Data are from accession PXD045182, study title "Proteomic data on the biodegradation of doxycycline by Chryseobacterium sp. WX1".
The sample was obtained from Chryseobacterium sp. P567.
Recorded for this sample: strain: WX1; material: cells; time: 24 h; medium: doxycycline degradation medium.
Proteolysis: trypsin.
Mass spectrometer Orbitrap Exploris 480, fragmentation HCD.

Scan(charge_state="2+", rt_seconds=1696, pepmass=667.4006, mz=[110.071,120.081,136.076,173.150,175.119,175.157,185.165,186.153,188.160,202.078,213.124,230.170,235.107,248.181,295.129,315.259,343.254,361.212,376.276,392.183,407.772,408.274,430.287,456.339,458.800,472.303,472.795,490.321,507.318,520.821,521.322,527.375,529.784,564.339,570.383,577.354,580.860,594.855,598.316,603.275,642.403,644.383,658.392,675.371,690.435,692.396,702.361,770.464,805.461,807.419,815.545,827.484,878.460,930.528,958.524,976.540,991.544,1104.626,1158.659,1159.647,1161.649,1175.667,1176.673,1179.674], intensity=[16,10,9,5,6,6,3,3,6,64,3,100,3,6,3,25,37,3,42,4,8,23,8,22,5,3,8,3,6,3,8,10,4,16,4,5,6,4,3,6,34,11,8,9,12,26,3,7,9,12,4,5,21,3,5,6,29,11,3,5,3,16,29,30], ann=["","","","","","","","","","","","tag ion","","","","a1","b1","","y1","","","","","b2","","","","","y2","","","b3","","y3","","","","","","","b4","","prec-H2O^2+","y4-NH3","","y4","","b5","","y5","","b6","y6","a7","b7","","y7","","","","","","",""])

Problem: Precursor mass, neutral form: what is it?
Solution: A neutral mass of 1332.787 Da follows from (m/z − 1.00728) × 2.

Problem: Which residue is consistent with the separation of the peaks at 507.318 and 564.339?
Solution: The distance between the peaks is 57.021, which fits the residue mass of glycine (G), 57.021.

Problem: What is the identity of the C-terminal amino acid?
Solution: K (lysine).

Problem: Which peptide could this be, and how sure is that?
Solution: (tmt)-ILADQGMK(tmt) - confident